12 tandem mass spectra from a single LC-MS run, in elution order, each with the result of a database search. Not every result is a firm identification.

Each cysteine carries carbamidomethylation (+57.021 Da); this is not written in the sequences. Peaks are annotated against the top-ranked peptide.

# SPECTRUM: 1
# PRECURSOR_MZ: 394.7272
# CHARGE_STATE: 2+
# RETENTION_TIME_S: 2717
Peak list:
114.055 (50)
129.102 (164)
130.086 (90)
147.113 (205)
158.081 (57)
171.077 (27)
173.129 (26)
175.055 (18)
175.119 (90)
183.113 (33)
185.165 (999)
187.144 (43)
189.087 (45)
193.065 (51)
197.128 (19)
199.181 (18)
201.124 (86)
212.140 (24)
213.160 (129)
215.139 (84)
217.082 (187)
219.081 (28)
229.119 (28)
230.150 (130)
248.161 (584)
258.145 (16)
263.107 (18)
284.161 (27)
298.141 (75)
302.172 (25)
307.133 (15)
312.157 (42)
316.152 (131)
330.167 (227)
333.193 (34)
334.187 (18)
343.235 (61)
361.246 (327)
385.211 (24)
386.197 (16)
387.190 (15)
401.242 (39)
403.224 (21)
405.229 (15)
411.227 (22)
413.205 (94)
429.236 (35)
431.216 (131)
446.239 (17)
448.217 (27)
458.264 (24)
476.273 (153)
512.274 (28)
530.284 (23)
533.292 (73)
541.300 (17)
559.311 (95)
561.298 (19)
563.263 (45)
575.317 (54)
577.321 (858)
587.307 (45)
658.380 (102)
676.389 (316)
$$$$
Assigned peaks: none
Best hit: unidentified

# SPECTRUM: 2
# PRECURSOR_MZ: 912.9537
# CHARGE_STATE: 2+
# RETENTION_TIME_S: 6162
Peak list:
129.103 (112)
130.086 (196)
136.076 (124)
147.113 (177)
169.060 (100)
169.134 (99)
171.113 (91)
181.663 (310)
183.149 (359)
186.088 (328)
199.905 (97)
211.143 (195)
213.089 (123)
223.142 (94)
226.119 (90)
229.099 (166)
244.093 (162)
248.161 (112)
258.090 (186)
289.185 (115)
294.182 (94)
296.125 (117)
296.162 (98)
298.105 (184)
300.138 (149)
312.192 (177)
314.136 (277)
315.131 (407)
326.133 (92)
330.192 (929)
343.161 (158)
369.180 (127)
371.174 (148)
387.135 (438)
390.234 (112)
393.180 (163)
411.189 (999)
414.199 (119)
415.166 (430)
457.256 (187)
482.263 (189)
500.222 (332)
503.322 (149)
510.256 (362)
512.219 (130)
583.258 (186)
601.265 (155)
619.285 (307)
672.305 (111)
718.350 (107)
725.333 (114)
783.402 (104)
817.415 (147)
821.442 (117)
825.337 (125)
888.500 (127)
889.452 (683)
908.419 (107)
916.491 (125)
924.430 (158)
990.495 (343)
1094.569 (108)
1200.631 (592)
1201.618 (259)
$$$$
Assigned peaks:
129.103 → y1-H2O
130.086 → y1-NH3
147.113 → y1
248.161 → y2
619.285 → b5
718.350 → b6
817.415 → b7
888.500 → a8
908.419 → y9
916.491 → b8
Best hit: AREFDVVVAGGQESMTK with an M+1 precursor (80%)

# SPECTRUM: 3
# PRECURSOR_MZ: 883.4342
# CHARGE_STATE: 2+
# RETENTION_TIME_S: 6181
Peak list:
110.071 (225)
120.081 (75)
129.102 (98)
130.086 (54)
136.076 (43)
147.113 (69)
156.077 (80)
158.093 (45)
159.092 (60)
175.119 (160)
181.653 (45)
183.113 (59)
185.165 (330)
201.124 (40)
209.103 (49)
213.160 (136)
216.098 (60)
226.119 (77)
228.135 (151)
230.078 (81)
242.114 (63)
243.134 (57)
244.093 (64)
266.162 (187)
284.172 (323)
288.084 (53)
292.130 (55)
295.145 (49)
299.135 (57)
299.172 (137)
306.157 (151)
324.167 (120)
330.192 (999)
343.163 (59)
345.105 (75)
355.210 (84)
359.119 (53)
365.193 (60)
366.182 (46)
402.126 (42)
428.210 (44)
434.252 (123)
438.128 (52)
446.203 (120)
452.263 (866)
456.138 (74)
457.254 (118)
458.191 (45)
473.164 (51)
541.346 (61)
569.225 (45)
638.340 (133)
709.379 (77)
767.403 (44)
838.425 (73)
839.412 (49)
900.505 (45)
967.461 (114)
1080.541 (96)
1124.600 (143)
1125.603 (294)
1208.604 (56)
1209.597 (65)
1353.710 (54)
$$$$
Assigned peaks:
110.071 → Imm-H
129.102 → y1-H2O
130.086 → y1-NH3
147.113 → y1
159.092 → Imm-W
185.165 → a2
213.160 → b2
244.093 → int(DGA)
266.162 → y2-H2O
284.172 → y2
288.084 → int(DDG)
306.157 → int(PAH)
343.163 → int(LND)
345.105 → int(NDD)
355.210 → y3
359.119 → int(DDGA)
402.126 → int(NDDG)
434.252 → y4-H2O
452.263 → y4
458.191 → int(LNDD)
638.340 → y5
709.379 → y6
838.425 → y7
967.461 → y8
1080.541 → y9
1208.604 → y11
1209.597 → y11 iso1
Best hit: VLNDDGAIEEAWPAHK with an M+1 precursor (99%)

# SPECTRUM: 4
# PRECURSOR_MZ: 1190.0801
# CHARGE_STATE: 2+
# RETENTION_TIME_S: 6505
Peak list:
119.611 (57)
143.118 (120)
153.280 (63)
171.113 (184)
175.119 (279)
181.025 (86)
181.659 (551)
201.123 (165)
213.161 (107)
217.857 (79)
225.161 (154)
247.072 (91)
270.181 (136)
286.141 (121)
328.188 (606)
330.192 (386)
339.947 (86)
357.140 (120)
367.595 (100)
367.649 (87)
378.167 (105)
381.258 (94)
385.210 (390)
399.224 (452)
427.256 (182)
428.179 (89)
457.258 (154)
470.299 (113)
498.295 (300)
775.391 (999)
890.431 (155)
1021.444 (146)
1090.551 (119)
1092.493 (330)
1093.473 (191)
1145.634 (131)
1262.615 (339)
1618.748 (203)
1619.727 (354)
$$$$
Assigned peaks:
143.118 → int(VA-CO)
171.113 → int(VA)
175.119 → y1
213.161 → int(IV)
270.181 → int(VAV)
286.141 → int(DAV)
328.188 → b3
357.140 → int(PGSD)
399.224 → int(DIVA)
427.256 → b4
428.179 → int(PGSDA)
470.299 → a5
498.295 → b5
775.391 → y8
890.431 → y9
1021.444 → y10
1092.493 → y11
1262.615 → y13
1618.748 → y17
Best hit: VDIVAVYPGSDAVAMDACVAAGAR with an M+1 precursor (90%)

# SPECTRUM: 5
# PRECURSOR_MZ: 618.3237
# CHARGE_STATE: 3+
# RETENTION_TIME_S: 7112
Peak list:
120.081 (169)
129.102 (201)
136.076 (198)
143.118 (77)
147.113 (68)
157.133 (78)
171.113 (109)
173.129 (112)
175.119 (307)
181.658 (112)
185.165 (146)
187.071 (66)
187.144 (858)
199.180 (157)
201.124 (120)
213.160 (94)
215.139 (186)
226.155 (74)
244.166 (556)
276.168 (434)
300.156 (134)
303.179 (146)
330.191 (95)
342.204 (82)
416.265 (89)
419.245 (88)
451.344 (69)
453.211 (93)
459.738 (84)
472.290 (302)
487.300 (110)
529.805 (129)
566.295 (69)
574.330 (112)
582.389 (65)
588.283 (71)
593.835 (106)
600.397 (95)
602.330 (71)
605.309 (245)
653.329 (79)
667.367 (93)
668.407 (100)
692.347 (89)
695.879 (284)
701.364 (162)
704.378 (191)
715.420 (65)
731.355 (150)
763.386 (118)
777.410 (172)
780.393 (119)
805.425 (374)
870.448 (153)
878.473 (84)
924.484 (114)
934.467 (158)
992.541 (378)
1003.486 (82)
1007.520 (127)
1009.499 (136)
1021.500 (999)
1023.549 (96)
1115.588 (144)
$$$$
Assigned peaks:
120.081 → Imm-F
136.076 → Imm-Y
175.119 → y1
187.071 → b2
300.156 → b3
692.347 → y6
763.386 → y7
Best hit: DAIDKVNAYVAAFNQGR with an M+1 precursor (30%)

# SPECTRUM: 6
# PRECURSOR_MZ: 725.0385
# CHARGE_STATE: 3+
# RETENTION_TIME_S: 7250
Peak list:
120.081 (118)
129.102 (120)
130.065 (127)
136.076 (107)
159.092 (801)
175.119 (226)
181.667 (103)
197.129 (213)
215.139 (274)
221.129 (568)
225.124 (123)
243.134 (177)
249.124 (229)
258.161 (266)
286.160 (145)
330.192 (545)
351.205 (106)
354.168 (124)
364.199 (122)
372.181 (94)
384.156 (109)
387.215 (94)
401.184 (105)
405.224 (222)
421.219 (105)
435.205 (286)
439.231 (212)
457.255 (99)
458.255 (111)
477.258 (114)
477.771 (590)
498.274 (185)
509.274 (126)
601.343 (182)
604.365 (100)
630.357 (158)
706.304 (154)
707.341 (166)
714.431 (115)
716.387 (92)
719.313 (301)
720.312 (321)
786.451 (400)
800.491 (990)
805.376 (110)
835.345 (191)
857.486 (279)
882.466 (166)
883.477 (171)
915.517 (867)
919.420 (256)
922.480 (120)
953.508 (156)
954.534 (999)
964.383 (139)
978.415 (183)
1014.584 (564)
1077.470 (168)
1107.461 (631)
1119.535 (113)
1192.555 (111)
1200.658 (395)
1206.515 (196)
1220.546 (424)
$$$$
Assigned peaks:
175.119 → y1
258.161 → y2-H2O
477.258 → b9++
706.304 → y6
805.376 → y7
882.466 → b8
919.420 → y8
953.508 → b9
1119.535 → y10
Best hit: ATRPDVLEAVTVNVDDAETR with an M+2 precursor (85%)

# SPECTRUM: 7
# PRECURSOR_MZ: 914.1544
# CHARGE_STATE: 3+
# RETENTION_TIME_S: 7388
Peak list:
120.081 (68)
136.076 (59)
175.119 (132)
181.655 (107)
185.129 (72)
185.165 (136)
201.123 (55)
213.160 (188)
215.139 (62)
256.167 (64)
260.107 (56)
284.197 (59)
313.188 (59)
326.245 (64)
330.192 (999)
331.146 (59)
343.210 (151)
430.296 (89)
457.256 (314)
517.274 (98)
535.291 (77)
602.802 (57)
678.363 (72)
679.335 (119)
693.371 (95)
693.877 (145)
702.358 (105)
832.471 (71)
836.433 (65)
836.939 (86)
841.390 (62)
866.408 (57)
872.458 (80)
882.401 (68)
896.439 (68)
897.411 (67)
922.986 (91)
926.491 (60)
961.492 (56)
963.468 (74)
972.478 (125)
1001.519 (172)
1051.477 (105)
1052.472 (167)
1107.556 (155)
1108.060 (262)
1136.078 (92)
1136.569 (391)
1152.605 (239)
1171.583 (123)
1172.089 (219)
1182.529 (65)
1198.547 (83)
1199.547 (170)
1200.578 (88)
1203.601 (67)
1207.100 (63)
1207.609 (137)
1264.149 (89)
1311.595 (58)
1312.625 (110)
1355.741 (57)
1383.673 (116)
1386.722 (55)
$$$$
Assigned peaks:
175.119 → y1
185.165 → a2
213.160 → b2
326.245 → b3
430.296 → y3
693.371 → y12++
693.877 → y12++ iso1
961.492 → y8
Best hit: LVLAAGPDGTTAAVDIPVDDISTDVRR with an M+3 precursor (60%)

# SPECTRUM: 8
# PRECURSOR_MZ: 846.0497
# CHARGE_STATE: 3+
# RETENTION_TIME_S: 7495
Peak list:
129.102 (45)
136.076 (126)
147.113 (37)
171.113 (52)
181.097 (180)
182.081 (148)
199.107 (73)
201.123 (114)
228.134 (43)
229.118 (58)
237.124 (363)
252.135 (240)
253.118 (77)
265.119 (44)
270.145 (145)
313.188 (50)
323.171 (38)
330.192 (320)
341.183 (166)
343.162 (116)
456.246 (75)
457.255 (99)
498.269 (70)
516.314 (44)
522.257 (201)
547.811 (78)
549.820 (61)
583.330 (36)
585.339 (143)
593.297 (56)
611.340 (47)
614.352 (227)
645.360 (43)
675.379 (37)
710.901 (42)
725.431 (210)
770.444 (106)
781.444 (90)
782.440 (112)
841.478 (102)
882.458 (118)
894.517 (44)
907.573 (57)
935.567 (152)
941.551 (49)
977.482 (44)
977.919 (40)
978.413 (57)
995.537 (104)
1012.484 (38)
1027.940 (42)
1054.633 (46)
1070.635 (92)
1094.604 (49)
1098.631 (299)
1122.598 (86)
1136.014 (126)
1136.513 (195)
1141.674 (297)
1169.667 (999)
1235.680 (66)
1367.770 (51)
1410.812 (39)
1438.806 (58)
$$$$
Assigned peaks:
129.102 → y1-H2O
136.076 → Imm-Y
147.113 → y1
201.123 → y2-NH3
237.124 → a2
265.119 → b2
516.314 → y5
645.360 → y6
1012.484 → y17++
1136.014 → y19++
1136.513 → y19++ iso1
Best hit: TYSCAYFERDDMTLHEAQVAK with an M+1 precursor (85%)

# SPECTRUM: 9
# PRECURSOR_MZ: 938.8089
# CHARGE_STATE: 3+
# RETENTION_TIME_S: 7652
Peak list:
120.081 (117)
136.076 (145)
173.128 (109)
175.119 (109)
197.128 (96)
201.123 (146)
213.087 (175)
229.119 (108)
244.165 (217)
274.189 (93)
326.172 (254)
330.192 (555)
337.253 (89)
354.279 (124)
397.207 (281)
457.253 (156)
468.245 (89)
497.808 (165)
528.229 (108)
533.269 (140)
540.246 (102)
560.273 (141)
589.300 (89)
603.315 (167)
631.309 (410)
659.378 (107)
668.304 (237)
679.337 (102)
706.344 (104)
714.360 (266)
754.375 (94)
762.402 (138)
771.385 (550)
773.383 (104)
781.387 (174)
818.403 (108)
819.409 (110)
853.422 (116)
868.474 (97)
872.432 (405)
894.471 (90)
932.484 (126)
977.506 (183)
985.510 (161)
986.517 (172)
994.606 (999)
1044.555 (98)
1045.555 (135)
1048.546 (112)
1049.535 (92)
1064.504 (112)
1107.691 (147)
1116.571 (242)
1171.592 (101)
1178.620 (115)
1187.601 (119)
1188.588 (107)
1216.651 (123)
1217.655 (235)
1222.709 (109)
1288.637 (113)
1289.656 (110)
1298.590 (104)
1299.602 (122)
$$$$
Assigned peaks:
136.076 → Imm-Y
244.165 → y2
326.172 → int(PDL)
397.207 → int(APDL)
540.246 → int(PANEQ)
560.273 → b5
603.315 → a6
631.309 → b6
668.304 → int(PANEQQ)
714.360 → y6
771.385 → y7
781.387 → b8-H2O
872.432 → y8
985.510 → y9
986.517 → y9 iso1
1116.571 → y10
1187.601 → y11
1288.637 → y12
1289.656 → y24++
1298.590 → b12
1299.602 → b12 iso1
Best hit: YAPDLAPANEQQILTAMLTGPQNMPK with an M+2 precursor (90%)

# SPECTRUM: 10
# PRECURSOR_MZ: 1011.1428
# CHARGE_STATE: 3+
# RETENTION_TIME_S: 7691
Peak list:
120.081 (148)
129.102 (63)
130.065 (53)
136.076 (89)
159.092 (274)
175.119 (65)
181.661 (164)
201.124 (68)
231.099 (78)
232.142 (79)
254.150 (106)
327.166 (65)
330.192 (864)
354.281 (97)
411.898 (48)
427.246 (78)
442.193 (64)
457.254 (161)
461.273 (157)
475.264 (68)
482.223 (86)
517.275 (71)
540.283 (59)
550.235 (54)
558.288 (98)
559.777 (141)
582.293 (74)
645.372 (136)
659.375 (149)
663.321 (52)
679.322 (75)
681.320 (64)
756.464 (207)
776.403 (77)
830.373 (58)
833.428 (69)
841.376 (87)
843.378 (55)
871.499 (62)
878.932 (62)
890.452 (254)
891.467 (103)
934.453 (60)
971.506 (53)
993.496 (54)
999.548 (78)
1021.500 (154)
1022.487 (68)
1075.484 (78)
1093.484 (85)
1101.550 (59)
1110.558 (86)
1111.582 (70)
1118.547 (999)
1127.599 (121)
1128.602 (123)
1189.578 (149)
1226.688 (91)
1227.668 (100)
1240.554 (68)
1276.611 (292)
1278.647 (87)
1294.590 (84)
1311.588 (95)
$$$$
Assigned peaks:
120.081 → Imm-F
136.076 → Imm-Y
159.092 → Imm-W
175.119 → y1
201.124 → int(TV)
232.142 → y2
327.166 → b4-H2O
442.193 → b5-NH3
457.254 → y5-H2O
475.264 → y5
540.283 → b6-H2O
558.288 → b6
559.777 → y12++
645.372 → y7
776.403 → y8
833.428 → y9
841.376 → b9-H2O
890.452 → y10
1021.500 → y11
1075.484 → b11-H2O
1093.484 → b11
1118.547 → y12
1189.578 → y13
1240.554 → b12
1276.611 → y14
1311.588 → b13
Best hit: SGTVNVDEGYAFAWGSLSAPMGGMGLSGVGR with an M+1 precursor (99%)

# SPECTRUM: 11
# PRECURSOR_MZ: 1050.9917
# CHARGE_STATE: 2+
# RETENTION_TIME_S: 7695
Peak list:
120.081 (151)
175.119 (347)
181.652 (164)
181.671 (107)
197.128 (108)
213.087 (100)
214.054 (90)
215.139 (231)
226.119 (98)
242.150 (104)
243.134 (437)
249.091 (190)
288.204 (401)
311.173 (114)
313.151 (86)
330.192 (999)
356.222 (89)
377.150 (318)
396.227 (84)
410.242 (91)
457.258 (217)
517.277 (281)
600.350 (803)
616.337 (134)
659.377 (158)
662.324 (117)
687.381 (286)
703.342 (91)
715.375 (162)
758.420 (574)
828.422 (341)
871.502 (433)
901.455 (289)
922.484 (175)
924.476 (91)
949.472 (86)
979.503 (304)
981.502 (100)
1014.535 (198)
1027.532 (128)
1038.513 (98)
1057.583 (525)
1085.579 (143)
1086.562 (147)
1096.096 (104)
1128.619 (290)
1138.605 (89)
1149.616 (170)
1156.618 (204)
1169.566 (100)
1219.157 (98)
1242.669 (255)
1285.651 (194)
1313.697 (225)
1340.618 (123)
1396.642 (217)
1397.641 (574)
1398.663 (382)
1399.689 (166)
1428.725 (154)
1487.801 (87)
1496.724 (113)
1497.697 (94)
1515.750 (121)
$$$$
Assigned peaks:
120.081 → Imm-F
175.119 → y1
249.091 → b2
313.151 → b3-CH4SO
377.150 → b3
662.324 → y5
703.342 → b6
922.484 → y7
1396.642 → y12
1397.641 → y12 iso1
Best hit: TM[Oxidation]QLNVGGNMDFLNMLER with an M+2 precursor (45%)

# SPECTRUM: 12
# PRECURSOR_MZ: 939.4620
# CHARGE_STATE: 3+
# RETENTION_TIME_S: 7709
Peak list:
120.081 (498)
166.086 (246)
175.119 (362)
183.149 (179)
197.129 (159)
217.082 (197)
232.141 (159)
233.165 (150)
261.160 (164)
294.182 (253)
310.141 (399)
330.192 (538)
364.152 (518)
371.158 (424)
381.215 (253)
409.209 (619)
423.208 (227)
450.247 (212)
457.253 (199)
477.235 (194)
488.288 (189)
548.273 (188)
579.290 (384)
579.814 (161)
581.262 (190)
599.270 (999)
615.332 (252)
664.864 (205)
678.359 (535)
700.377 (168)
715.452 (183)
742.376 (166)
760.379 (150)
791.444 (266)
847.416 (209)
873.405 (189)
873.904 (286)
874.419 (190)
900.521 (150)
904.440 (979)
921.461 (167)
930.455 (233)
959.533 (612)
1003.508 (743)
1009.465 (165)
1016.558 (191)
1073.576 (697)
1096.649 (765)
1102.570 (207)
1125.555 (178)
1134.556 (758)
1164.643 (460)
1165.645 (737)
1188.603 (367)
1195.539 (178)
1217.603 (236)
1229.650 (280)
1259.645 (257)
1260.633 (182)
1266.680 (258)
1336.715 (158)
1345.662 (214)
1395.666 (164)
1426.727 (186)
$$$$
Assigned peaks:
120.081 → Imm-F
175.119 → y1
217.082 → b2
232.141 → y2
310.141 → int(PPD)
364.152 → b3
409.209 → int(PPDV)
450.247 → y4
477.235 → b4
548.273 → b5
579.290 → y5
678.359 → y6
742.376 → b7
791.444 → y7
873.405 → y17-NH3++
873.904 → y17-NH3++ iso1
930.455 → y18++
959.533 → y9
1016.558 → y10
1073.576 → y11
1125.555 → y22-H2O++
1134.556 → y22++
1188.603 → y12
1217.603 → y24-H2O++
1259.645 → y13
Best hit: TDFLAPPDVPWTTDADGGPALVEFAGR with an M+1 precursor (99%)

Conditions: Taxonomy: Mycobacterium tuberculosis H37Rv. The digesting enzyme was trypsin. Note that the instrument was Orbitrap Eclipse.